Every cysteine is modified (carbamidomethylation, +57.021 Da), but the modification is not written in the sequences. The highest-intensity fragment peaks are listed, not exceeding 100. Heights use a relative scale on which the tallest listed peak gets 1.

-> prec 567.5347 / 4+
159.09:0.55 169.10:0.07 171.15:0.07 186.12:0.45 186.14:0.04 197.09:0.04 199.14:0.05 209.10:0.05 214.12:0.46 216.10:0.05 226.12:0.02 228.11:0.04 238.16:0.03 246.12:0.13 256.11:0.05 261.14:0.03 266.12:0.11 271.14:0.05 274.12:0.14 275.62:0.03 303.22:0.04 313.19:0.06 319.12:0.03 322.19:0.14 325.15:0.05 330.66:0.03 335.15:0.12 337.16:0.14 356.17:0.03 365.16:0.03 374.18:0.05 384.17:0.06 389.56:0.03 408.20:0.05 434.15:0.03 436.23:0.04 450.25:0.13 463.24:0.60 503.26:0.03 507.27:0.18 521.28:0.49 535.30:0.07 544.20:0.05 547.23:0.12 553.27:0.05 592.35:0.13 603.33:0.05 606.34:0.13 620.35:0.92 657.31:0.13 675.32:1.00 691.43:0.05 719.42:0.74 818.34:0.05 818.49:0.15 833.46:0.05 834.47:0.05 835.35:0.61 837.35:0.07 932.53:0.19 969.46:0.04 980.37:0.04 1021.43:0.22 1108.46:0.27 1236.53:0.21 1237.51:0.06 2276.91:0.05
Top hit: IAHQAVVVNVGASWCPDCRK
Assignment confidence: 0.99
Runners-up: -
Intensity explained: 83%
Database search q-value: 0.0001
Neutral mass: 2266.110 Da
Order not fixed by the main ion series: I1-H3, G11-A12, P16-D17, R19-K20
Assignments:
- imm. W, 159.09
- internal VV-CO, 171.15
- internal VN-CO, 186.12
- internal VV, 199.14
- internal AH, 209.10
- internal VN, 214.12
- internal GAS, 216.10
- internal SW-CO, 246.12
- internal SW-H2O, 256.11
- internal HQ, 266.12
- internal NVG, 271.14
- internal SW, 274.12
- y2, 303.22
- internal VVN, 313.19
- b3, 322.19
- internal AHQ, 337.16
- internal AHQA, 408.20
- internal SWC, 434.15
- internal HQAV, 436.23
- b4, 450.25
- y3, 463.24
- b5, 521.28
- a6, 592.35
- b6-NH3, 603.33
- b6, 620.35
- y5-H2O, 657.31
- y5, 675.32
- a7, 691.43
- b7, 719.42
- y6-NH3, 818.34
- b8, 818.49
- y6, 835.35
- b9, 932.53
- y7, 1021.43
- y8, 1108.46
- y10, 1236.53

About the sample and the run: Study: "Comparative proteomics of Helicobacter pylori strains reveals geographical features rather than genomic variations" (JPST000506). The sample: organism: Helicobacter pylori. Protease for the digest: trypsin.